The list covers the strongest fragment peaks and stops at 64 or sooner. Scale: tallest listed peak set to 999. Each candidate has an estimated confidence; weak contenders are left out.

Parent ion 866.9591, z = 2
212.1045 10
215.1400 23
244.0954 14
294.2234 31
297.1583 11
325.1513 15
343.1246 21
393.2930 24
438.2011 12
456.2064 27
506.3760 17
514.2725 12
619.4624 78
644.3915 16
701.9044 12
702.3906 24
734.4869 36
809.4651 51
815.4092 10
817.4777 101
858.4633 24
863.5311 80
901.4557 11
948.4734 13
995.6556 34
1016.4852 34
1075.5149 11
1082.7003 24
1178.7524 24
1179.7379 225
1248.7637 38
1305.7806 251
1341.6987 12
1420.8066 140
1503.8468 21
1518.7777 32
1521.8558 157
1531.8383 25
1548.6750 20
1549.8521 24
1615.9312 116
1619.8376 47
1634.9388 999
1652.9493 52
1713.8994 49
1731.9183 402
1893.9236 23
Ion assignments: b2 at 215.1400, y2 at 294.2234, y3 at 393.2930, b5-H3PO4 at 456.2064, y4 at 506.3760, y5 at 619.4624, y12^2 at 702.3906, y6 at 734.4869, precursor-NH3^2 at 858.4633, y7 at 863.5311, b9-H3PO4 at 901.4557, y8 at 995.6556, b10-H3PO4 at 1016.4852, y9 at 1082.7003, y10 at 1179.7379, y11-H3PO4 at 1248.7637, y12-H3PO4 at 1305.7806, y13-H3PO4 at 1420.8066, y13 at 1518.7777, y14-H3PO4 at 1521.8558, y14 at 1619.8376
Matches:
* ITDGS[+79.9663]PSK[+4.0251]EDLLVLR[+6.0201]	99%
Chemical formula: C65[13C]6H120[2H]4N19O28P; Error: -1.0 ppm; Explained intensity: 40%; Cleavages seen: 12 of 14; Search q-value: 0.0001; Organism: Homo sapiens

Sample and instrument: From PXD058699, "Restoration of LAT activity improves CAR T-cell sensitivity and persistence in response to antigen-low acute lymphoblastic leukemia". The analysed material came from Homo sapiens. Protein digestion was performed with trypsin. Analysis was carried out on Q Exactive HF-X. Peaks come from MaxQuant's processed lists, in which most multiply charged fragments are given as 1+.